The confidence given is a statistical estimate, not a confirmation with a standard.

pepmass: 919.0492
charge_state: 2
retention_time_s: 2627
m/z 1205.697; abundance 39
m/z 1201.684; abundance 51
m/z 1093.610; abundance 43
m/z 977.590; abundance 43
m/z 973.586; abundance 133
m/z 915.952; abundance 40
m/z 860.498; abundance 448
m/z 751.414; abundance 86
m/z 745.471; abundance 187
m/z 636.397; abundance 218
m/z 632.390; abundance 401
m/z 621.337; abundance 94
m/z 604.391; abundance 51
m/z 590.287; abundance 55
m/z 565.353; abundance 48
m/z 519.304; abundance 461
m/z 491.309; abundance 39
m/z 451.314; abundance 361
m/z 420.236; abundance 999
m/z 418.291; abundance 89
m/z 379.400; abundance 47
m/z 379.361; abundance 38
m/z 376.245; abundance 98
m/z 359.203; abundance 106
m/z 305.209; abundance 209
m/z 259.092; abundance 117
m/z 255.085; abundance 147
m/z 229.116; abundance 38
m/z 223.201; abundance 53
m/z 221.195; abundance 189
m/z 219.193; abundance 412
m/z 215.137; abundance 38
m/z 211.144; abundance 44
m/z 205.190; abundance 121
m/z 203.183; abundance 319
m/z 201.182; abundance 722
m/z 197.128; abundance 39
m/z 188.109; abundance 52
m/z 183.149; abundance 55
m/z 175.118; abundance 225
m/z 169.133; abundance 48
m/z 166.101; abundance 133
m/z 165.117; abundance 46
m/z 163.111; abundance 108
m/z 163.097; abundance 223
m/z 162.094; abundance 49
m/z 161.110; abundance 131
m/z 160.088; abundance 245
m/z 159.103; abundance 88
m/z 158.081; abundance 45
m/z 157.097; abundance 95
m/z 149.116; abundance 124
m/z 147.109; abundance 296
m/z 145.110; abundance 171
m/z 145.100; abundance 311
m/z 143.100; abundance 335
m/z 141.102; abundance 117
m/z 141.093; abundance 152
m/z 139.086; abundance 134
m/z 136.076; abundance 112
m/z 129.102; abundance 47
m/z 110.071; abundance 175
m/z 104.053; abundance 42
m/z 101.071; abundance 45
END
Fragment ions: 451.314 = y1 +K[iTRAQ8plex] | 565.353 = y2 +N | 636.397 = y3 +A | 751.414 = y4 +D | 977.590 = y6 +LL | 1205.697 = y8 +ID | 420.236 = b1 +[iTRAQ8plex]-N[Deamidated] | 519.304 = b2 +V | 632.390 = b3 +L | 745.471 = b4 +I | 860.498 = b5 +D | 973.586 = b6 +L | 1201.684 = b8 +LD | 491.309 = a2 | 604.391 = a3 | 305.209 = cleaved tag
Suggested sequence: [iTRAQ8plex]-N[Deamidated]VLIDLLDANK[iTRAQ8plex] (99%)
PTMs: an iTRAQ 8-plex tag on the N-terminus, deamidation on N1 and an iTRAQ 8-plex tag on K11 | Theoretical neutral mass: 1836.0818 Da | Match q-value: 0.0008 | Species: Microcystis aeruginosa | Precursor neutral mass: 1836.084 Da | Order taken from the database: none

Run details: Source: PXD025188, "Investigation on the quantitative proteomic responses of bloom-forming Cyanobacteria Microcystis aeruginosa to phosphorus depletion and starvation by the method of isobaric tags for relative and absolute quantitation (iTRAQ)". Organism(s): Microcystis aeruginosa. Experimental condition: strain: FACHB-905; material: cells; medium: BG-11 with varied phosphorus; time: 7 days; mixed conditions: phosphorus 5.4 mg/L (2 replicates), 0.054 mg/L (3 replicates), 0 mg/L (3 replicates); fraction: SCX fraction 6. Digestion protease: trypsin. The instrument was Q Exactive HF, and the fragmentation method was HCD.